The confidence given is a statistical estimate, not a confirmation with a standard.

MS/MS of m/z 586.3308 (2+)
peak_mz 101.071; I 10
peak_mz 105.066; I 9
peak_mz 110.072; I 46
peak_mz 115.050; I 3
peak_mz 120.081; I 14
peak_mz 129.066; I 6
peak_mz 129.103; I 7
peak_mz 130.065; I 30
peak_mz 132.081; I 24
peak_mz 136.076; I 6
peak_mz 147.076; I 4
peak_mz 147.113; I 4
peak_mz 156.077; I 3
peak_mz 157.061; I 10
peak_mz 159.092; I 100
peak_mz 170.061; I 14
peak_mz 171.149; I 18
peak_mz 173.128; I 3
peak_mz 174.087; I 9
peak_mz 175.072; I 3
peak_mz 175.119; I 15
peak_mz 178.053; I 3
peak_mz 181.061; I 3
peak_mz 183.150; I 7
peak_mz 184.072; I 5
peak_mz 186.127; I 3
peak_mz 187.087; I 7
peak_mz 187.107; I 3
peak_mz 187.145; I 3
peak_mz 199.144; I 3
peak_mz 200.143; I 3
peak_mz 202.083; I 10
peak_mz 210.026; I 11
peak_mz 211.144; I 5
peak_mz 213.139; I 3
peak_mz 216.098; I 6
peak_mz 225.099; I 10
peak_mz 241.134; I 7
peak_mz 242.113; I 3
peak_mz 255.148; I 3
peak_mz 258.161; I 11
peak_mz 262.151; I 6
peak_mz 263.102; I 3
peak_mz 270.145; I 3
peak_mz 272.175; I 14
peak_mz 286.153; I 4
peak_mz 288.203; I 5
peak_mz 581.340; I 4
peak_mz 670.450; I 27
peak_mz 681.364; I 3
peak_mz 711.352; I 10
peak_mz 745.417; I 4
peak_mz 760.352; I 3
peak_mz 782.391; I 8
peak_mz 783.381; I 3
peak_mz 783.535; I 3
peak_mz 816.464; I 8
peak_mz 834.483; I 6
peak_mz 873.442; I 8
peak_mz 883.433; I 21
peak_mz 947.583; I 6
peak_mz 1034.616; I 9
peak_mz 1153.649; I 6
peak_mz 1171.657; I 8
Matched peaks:
* 175.119 = y1
* 262.151 = y2
* 834.483 = y7
* 947.583 = y8
* 1034.616 = y9
* 225.099 = b2
* 816.464 = y7-H2O
* 1171.657 = precursor
* 110.072 = H immonium
* 120.081 = F immonium
Assignment: HSLLNVFVSR
Confidence: high
Also possible: none in contention
Modified residues: none; Elemental formula: C53H86N16O14; Calculated monoisotopic mass: 1170.6509 Da; Mass error: -3.3 ppm; Matched intensity: 21%; Cleavages seen: 5 of 9; Neutral mass: 1170.647 Da

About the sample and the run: Peptides were generated by digestion with trypsin. Instrument of acquisition: Orbitrap Fusion. Multiply charged fragments may be listed at their singly charged m/z, since the data were charge-deconvoluted.